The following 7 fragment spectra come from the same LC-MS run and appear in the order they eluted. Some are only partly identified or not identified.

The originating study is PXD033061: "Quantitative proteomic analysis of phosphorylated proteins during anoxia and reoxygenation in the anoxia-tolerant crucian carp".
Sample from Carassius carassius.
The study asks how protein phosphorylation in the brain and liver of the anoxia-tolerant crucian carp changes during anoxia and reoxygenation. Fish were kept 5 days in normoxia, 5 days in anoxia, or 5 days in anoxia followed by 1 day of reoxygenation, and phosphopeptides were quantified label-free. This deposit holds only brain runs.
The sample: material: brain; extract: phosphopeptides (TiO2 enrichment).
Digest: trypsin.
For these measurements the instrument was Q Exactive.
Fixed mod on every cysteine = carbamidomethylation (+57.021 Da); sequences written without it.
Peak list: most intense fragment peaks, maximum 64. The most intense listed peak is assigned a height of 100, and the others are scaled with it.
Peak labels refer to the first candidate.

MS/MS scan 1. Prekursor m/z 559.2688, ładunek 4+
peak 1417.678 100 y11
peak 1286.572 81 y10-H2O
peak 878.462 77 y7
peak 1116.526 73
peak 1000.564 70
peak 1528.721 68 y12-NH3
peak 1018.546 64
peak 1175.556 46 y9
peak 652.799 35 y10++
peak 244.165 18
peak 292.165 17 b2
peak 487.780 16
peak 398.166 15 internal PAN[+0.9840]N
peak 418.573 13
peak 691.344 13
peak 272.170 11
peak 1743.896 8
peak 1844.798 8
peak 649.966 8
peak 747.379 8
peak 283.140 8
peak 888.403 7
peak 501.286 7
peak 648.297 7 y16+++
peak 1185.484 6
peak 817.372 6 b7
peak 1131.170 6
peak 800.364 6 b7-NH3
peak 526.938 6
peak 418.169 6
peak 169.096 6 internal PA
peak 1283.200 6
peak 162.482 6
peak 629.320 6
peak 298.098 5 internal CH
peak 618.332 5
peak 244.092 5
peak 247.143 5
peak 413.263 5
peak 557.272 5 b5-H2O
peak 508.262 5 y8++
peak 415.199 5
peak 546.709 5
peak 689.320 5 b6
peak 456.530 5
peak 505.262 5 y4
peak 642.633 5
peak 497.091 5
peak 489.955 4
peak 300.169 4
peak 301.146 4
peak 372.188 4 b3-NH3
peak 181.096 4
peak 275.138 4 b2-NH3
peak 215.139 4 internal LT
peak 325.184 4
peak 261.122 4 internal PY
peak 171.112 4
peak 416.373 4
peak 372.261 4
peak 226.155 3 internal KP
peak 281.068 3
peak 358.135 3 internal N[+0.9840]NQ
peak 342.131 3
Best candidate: YKPAN[+0.9840]NQIECHPYLTQEK
Estimated confidence: 50%
Close rivals: YKPANN[+0.9840]QIECHPYLTQEK (prob. 35%); none of these (prob. 15%)
Too few site-determining ions to place the modification firmly.

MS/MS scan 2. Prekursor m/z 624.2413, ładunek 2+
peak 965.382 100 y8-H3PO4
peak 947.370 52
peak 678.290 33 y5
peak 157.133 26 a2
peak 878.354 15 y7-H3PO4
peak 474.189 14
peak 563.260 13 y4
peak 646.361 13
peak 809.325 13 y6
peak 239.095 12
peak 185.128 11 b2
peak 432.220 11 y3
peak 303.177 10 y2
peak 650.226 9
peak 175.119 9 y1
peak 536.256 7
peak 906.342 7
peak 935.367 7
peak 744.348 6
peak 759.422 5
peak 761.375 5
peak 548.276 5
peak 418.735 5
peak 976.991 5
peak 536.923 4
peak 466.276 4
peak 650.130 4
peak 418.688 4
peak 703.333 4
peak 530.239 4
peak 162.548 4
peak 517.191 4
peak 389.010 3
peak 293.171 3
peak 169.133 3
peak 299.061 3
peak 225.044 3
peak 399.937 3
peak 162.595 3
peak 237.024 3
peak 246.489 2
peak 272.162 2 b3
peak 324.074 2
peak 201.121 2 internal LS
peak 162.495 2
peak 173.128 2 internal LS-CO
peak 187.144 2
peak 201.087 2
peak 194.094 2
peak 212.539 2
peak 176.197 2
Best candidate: ALSS[+79.9663]MDMEQR
Estimated confidence: 98%
PTMs: phosphorylation on S4
Bonds covered: 8 of 9
Termini: one end was not made by the enzyme

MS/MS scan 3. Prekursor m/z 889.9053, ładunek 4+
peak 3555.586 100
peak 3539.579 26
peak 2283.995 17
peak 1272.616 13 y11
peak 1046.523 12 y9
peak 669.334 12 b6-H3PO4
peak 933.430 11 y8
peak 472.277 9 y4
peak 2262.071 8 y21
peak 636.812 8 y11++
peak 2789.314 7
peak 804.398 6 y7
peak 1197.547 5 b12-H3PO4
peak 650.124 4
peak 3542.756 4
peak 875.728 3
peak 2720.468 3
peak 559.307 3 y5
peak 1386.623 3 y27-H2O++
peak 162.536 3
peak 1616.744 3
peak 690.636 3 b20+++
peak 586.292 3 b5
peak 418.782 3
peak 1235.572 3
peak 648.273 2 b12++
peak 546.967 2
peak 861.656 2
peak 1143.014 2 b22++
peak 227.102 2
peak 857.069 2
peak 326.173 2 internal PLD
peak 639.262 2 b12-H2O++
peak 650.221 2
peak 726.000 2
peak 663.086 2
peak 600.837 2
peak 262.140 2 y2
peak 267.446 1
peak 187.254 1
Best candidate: N[+0.9840]GERKT[+79.9663]PEGSASPVQGQHGATNPELENMSPLDK
Estimated confidence: 90%
PTMs: deamidation on N1 and phosphorylation on T6
Bonds covered: 10 of 32
Source protein: Mitochondrial import receptor subunit TOM70 (LOC113050608, A0A6P6KCE3)

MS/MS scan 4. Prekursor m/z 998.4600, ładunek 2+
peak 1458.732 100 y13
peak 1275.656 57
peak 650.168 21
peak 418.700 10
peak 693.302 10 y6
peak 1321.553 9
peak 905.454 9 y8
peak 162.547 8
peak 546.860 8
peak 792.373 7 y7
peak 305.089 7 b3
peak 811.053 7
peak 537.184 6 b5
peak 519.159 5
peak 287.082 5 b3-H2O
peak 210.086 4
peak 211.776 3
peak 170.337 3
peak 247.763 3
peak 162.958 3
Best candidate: GSCMTPEDIVLVQDSDTK as its M+1 isotope
Estimated confidence: 90%
PTMs: only the fixed ones
Bonds covered: 5 of 17
Source protein: Transcription factor HIVEP2-like (LOC113120729, A0A6P6RN56)

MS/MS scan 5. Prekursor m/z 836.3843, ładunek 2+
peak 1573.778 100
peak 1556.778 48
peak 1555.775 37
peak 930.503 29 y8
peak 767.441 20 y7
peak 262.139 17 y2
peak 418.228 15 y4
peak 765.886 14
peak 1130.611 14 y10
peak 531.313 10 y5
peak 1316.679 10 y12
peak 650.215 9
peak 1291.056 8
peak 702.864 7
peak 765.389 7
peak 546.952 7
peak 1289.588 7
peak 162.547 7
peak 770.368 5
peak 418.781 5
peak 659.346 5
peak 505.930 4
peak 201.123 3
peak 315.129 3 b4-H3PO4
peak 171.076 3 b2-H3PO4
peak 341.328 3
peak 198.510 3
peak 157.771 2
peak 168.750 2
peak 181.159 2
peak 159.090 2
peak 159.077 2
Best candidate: S[+79.9663]TSGESLYHVLGVDK
Estimated confidence: 70%
Close rivals: ST[+79.9663]SGESLYHVLGVDK (prob. 15%); STS[+79.9663]GESLYHVLGVDK (prob. 10%)
Too few site-determining ions to place the modification firmly.

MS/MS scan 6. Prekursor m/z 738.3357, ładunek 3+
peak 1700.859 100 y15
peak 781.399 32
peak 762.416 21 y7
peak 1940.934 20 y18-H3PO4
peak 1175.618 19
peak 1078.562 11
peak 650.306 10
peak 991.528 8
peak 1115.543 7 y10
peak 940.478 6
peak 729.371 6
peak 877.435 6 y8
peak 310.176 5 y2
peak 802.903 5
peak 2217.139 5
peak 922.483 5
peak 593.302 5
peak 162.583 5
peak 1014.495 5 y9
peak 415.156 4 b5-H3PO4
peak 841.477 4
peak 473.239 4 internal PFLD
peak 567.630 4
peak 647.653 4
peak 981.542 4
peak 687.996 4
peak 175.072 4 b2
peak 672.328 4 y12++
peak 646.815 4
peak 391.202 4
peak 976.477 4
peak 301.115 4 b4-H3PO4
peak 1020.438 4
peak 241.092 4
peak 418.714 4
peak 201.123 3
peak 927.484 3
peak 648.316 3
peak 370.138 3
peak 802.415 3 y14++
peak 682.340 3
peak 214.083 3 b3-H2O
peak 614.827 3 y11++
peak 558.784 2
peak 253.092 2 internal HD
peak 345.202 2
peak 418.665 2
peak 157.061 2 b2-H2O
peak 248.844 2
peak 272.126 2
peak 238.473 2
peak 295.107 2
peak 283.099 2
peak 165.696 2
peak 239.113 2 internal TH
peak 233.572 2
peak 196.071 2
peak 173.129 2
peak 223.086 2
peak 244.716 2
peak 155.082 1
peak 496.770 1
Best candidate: SSGS[+79.9663]NPFLDITHDPNAAVYK
Estimated confidence: 55%
Close rivals: S[+79.9663]SGSNPFLDITHDPNAAVYK (prob. 20%); SS[+79.9663]GSNPFLDITHDPNAAVYK (prob. 20%)
Too few site-determining ions to place the modification firmly.
Source protein: PH and SEC7 domain-containing protein 1-like isoform X1 (LOC113053975, A0A6P6KUM2)

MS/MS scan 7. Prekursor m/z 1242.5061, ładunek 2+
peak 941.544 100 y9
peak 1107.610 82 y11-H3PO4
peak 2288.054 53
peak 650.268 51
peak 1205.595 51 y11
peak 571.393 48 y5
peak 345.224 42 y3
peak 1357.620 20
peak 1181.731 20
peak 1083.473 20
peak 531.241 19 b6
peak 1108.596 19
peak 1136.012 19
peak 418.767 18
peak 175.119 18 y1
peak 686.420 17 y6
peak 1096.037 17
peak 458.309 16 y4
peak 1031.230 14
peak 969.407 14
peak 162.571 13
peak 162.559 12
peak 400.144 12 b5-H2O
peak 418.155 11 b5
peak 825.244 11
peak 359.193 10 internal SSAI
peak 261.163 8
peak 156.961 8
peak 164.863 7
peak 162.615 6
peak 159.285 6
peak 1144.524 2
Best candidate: GDSSAIAGS[+79.9663]NAST[+79.9663]PS[+79.9663]PSADLLGLR
Estimated confidence: 40%
Close rivals: GDSSAIAGS[+79.9663]NAS[+79.9663]TPS[+79.9663]PSADLLGLR (prob. 25%); GDSSAIAGSNAS[+79.9663]T[+79.9663]PS[+79.9663]PSADLLGLR (prob. 20%); none of these (prob. 15%)
Too few site-determining ions to place the modification firmly.
Source protein: AP-2 complex subunit alpha (LOC113045745, A0A6P6JQL5)